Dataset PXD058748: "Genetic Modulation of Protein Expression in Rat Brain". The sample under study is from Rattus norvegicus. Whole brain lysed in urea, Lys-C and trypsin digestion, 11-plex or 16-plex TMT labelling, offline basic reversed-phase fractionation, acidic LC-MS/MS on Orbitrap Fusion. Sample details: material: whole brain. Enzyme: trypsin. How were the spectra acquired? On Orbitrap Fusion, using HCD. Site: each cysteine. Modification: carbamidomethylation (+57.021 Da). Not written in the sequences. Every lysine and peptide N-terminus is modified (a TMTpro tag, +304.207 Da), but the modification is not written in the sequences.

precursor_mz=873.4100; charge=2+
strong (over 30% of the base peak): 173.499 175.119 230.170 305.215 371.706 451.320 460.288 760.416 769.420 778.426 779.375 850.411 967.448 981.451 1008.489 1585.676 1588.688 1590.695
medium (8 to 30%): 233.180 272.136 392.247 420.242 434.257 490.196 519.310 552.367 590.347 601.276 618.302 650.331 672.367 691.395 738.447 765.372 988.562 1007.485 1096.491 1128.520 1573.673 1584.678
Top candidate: SEEEAMFPTMNR
Match probability: 0.99
PTMs: only the fixed ones; Formula: C67[13C]7H117N17[15N]2O25S2; Calculated mass: 1744.8085 Da; Mass error: -1.7 ppm; Matched intensity: 31%; Protein match: Protein kinase C delta type (Prkcd, P09215); Residues: 133-144; Organism: Rattus norvegicus; Neutral mass: 1744.805 Da; Residues whose order the peaks leave open: P8-N11
Ion assignments: 175.12 = y1, 272.14 = y2-NH3, 305.22 = intact tag, 392.25 = b1, 601.28 = y5-NH3, 618.30 = y5, 650.33 = b3, 765.37 = y6, 779.38 = b4, 850.41 = b5, 967.45 = y8, 981.45 = b6, 1096.49 = y9, 1128.52 = b7